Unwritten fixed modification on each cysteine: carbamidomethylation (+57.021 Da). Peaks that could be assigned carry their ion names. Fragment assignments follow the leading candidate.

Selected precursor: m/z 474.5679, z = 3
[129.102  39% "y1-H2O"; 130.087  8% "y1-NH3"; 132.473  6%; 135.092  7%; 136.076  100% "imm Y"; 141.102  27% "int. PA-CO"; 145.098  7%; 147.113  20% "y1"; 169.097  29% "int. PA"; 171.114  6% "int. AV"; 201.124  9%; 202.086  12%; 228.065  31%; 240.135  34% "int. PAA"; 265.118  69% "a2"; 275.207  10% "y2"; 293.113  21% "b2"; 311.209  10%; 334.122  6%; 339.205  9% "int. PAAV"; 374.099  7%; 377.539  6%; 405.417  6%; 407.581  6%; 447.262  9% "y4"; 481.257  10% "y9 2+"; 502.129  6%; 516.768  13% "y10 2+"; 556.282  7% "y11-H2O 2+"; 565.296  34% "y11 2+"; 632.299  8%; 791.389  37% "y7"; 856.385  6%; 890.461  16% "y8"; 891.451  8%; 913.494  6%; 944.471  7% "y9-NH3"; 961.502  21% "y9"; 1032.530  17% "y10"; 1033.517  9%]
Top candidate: YEPAAVSEQGDKK
Reliability: very high, 99%
PTMs: none
Elemental formula: C61H96N16O23
Error: -1.1 ppm
Explained intensity: 78%
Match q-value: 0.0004
Protein's organism: Homo sapiens
Residues the ladder does not order: Y1-E2, S7-Q9, G10-D11

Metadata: Species sampled: Homo sapiens. Cleaved with trypsin. Mass spectrometer: Orbitrap Exploris 240. Fragmentation method: HCD.